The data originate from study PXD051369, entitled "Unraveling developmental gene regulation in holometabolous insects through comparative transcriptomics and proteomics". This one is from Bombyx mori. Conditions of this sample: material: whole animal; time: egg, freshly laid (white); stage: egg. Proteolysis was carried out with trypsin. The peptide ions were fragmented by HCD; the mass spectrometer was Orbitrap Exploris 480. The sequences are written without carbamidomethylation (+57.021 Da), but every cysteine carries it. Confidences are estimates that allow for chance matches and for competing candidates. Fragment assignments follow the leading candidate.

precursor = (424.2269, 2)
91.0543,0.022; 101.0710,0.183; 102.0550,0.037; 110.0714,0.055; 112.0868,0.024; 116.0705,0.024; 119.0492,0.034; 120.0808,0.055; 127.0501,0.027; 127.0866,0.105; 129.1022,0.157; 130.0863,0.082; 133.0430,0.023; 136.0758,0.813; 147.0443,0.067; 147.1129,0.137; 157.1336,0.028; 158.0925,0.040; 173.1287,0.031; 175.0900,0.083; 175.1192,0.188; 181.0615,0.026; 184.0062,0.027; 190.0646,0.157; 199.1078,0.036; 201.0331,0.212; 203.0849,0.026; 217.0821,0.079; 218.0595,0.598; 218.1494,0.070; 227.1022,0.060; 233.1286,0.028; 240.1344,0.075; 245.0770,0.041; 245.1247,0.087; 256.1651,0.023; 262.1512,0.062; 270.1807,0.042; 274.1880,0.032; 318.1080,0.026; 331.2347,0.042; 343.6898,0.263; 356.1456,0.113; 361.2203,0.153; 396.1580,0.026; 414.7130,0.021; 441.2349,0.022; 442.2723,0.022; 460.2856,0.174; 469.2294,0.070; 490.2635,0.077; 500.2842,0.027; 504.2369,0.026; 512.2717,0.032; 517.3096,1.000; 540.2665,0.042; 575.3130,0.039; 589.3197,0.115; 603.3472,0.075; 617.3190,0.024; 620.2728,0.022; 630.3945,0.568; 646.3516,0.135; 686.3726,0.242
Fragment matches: 175.1192 y1 +R | 262.1512 y2 +S | 361.2203 y3 +V | 460.2856 y4 +V | 517.3096 y5 +G | 630.3945 y6 +I | 218.0595 b2 +GC | 158.0925 y1-NH3 | 245.1247 y2-NH3 | 500.2842 y5-NH3 | 190.0646 a2 | 256.1651 int. GVV | 270.1807 int. IGV | 112.0868 imm. R-NH3 | 133.0430 imm. C(cam)
Candidate sequences: {"GCIGVVSR": "99%"}
Molecular formula: C34H62N12O11S | Calculated mass: 846.4382 Da | Precursor mass error: +1.3 ppm | Matched intensity: 44% | Protein match: Succinate--CoA ligase [ADP/GDP-forming] subunit alpha, mitochondrial (101739881, A0A8R2HNR7) | Protein positions: 179-186 | Species: Bombyx mori | Precursor neutral mass: 846.439 Da